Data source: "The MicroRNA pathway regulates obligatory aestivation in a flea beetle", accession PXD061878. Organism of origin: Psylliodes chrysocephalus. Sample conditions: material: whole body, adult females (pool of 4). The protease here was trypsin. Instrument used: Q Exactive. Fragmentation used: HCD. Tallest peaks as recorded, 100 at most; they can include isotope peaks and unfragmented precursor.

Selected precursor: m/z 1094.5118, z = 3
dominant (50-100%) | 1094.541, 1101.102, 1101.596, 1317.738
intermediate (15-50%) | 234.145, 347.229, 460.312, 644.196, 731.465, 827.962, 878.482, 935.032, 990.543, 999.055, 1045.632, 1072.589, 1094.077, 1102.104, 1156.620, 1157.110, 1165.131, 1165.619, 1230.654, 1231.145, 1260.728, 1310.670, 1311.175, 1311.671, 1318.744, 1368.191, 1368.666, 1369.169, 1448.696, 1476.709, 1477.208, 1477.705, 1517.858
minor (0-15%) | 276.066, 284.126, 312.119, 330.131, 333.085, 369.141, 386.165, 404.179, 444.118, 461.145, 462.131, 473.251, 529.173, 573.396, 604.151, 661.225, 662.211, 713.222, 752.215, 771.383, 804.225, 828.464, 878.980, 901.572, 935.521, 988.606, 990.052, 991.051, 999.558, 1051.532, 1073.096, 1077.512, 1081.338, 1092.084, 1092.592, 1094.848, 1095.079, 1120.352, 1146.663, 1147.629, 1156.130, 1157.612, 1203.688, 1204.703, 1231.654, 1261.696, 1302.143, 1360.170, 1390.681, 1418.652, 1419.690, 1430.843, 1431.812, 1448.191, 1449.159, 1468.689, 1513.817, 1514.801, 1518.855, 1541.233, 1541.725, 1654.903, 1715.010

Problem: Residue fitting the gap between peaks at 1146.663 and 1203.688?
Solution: A gap of 57.025 fits glycine (G), residue mass 57.021.

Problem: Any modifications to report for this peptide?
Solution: Yes: carbamidomethylation on C5 and carbamidomethylation on C7.

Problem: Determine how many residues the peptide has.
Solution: It contains 32 residues.

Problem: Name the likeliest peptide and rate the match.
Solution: EAEGC(cam)DC(cam)MQGFQLTHSLGGGTGSGLGTLLISK
Chance of being right: 99%

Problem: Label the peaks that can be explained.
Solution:
234.15,y2
276.07,int. C(cam)D
312.12,b3-H2O
330.13,b3
333.09,int. GC(cam)D
347.23,y3
369.14,b4-H2O
460.31,y4
462.13,int. EGC(cam)D
529.17,b5-H2O
573.40,y5
644.20,b6-H2O
662.21,b6
731.47,y7
804.23,b7-H2O
827.96,y18^2
828.46,y18^2 iso1
878.48,y19^2
878.98,y19^2 iso1
901.57,y9
935.03,y20^2
988.61,y10
990.05,y21-H2O^2
990.54,y21-NH3^2
991.05,y21-NH3^2 iso1
999.06,y21^2
999.56,y21^2 iso1
1045.63,y11
1072.59,y22^2
1073.10,y22^2 iso1
1081.34,b9
1092.08,y23-H2O^2
1092.59,y23-H2O^2 iso1
1101.10,y23^2
1101.60,y23^2 iso1
1102.10,y23^2 iso2
1120.35,b10-H2O
1146.66,y12
1156.13,y24-H2O^2
1156.62,y24-NH3^2
1165.13,y24^2
1203.69,y13
1230.65,y25^2
1231.15,y25^2 iso1
1231.65,y25^2 iso2
1260.73,y14
1302.14,y26-NH3^2
1310.67,y26^2
1311.18,y26^2 iso1
1311.67,y26^2 iso2
1317.74,y15
1318.74,y15 iso1
1368.19,y27^2
1430.84,y16
1448.19,y28^2
1448.70,y28^2 iso1
1476.71,y29^2
1477.21,y29^2 iso1
1477.71,y29^2 iso2
1517.86,y17
1518.86,y17 iso1
1541.23,y30^2
1541.73,y30^2 iso1
1654.90,y18

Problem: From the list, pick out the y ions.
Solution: y2, y3, y4, y5, y7, y9, y10, y11, y12, y13, y14, y15, y16, y17, y18, y19, y20, y21, y22, y23, y24, y25, y26, y27, y28, y29 and y30.

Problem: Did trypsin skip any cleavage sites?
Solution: Missed sites: 0.

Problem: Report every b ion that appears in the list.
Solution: b3, b6 and b9.

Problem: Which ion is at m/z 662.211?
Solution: The peak at m/z 662.211 comes from b6, that is, the first 6 residues (EAEGCD), charge 1+.